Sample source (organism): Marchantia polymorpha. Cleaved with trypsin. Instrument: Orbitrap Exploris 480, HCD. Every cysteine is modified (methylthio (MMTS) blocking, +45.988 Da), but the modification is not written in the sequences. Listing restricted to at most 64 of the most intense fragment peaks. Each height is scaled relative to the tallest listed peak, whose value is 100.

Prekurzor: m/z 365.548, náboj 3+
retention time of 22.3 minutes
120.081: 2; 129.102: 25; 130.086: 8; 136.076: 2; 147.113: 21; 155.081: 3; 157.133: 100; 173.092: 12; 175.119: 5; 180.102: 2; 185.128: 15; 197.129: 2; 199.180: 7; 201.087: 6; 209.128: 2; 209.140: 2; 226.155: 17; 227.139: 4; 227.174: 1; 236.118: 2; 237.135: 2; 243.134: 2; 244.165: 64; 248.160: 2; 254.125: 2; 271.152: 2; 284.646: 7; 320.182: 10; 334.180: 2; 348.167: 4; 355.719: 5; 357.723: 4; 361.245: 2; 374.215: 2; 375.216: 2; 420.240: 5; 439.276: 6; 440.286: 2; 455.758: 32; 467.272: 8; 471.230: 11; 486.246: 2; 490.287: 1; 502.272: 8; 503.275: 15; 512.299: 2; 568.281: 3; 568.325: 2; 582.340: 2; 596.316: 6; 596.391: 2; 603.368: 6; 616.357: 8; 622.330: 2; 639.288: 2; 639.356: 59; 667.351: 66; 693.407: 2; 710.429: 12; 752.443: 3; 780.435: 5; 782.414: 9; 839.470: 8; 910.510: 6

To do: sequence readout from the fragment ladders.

Precursor m/z 365.548, charge 3+, neutral mass 1093.622 Da.

Stepping through the y ions from the C-terminus, beginning from water plus a proton (19.018):
y1 147.113: +128.095 = K
y2 244.165: +97.052 = P
y4 440.286: +196.121 = tentatively P + V, order unknown
y5 596.391: +156.105 = R
y6 710.429: +114.038 = N
y7 839.470: +129.041 = E
y8 910.510: +71.040 = A
Gap from the last y ion to MH+: 184.12 = tentatively A + L/I, order unknown

Putting the steps together: {184.12}AENR{196.121}PK. This is not a full sequence.

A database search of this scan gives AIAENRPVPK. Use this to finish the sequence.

Gap 184.12 -> AI (184.121)
Gap 196.121 -> PV (196.121)
Its calculated mass is 1093.624 Da, and the precursor gives 1093.622.

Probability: 99%
Marked peaks: 129.102 [y1-H2O], 130.086 [y1-NH3], 147.113 [y1], 157.133 [a2], 173.092 [int(AE-CO)], 185.128 [b2], 197.129 [int(PV)], 201.087 [int(AE)], 226.155 [y2-H2O], 227.139 [y2-NH3], 244.165 [y2], 271.152 [int(NR)], 355.719 [y6++], 420.240 [y7++], 440.286 [y4], 455.758 [y8++], 467.272 [int(NRPV)], 471.230 [int(AENR)], 512.299 [y9++], 596.391 [y5], 693.407 [y6-NH3], 710.429 [y6], 839.470 [y7], 910.510 [y8]